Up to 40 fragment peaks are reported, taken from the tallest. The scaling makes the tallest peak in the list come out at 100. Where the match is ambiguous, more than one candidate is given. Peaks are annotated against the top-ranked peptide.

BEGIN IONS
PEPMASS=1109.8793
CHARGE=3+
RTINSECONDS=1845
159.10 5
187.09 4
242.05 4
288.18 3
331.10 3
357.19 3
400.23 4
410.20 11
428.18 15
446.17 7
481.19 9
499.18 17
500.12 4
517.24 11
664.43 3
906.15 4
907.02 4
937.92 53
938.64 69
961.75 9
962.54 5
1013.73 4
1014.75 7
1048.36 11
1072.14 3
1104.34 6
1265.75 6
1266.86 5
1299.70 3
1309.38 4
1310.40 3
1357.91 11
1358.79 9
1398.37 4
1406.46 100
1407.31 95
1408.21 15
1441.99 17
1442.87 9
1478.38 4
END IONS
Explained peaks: 1299.70 is y13, 1265.75 is y24²⁺, 1309.38 is y25²⁺, 1357.91 is y26²⁺, 1406.46 is y27²⁺, 937.92 is y27³⁺, 1441.99 is y28²⁺, 961.75 is y28³⁺, 288.18 is b3, 446.17 is b5, 517.24 is b6, 357.19 is b4-H2O, 428.18 is b5-H2O, 499.18 is b6-H2O, 159.10 is a2, 500.12 is b6-H2O 13C
Proposed sequence: SVTSAAPPSPATTHQHSLEEPSNGIRESAPSGK (high, 90%)
Modified residues: none | Formula: C139H223N43O52 | Monoisotopic mass: 3326.6127 Da | Precursor mass error: +1.0 ppm | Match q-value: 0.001 | Protein match: A-kinase anchor protein 5 (Akap5, D3YVF0) | Residues: 254-286 | Stretches of unproven order: S1-T3, S4-A5, P10-E20, P21-K33

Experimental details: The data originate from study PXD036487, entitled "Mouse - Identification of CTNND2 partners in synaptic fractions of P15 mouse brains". The sample was obtained from Mus musculus. Recorded for this sample: strain: Swiss; material: brain synaptic membrane fraction; time: postnatal day 15. The peptides come from proteins digested with trypsin. Data were collected with HCD fragmentation on Orbitrap Fusion. Expect fragment mass errors of up to 0.5 m/z.